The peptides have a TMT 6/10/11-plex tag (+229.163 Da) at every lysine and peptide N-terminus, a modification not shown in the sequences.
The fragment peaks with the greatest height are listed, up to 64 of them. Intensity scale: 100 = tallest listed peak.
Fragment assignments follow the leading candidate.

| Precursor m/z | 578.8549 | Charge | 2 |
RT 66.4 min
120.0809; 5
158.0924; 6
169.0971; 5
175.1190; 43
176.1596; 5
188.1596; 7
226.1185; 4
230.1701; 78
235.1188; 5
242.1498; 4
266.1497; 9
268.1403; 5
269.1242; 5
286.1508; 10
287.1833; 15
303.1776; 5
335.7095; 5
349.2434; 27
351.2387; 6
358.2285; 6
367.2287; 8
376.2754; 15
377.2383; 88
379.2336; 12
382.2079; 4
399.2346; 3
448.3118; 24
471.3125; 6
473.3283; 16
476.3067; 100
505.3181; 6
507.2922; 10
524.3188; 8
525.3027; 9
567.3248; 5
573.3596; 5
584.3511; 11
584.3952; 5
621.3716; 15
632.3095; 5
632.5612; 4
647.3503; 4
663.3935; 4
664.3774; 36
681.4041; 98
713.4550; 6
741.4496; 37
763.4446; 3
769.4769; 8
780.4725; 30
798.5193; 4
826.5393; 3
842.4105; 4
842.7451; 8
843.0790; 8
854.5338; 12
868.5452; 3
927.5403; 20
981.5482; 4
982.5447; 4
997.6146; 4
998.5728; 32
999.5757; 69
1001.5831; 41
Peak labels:
- 175.1190: y1
- 303.1776: y2
- 584.3511: y5
- 681.4041: y6
- 780.4725: y7
- 377.2383: b1
- 476.3067: b2
- 573.3596: b3
- 741.4496: b5
- 854.5338: b6
- 158.0924: y1-NH3
- 286.1508: y2-NH3
- 399.2346: y3-NH3
- 567.3248: y5-NH3
- 664.3774: y6-NH3
- 763.4446: y7-NH3
- 349.2434: a1
- 448.3118: a2
- 713.4550: a5
- 826.5393: a6
- 169.0971: int. PA
- 242.1498: int. LQ
- 266.1497: int. PPA
- 379.2336: int. PPAL
- 507.2922: int. PPALQ
- 120.0809: imm(F)
- 230.1701: whole tag
Ranked matches: {"FVPPALQR": "99%"}
Molecular formula: C52[13C]4H90N13[15N]O12
Calculated mass: 1155.6967 Da
Precursor error: -1.3 ppm
Explained intensity: 64%
Cleavages seen: 6 of 7
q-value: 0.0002
Organism: Drosophila melanogaster
Precursor neutral mass: 1155.695 Da

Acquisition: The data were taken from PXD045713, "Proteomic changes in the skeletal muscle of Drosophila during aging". Taxon: Drosophila melanogaster. The enzyme used for digestion was trypsin. Peptides were fragmented with HCD and the spectra were recorded on Orbitrap Fusion.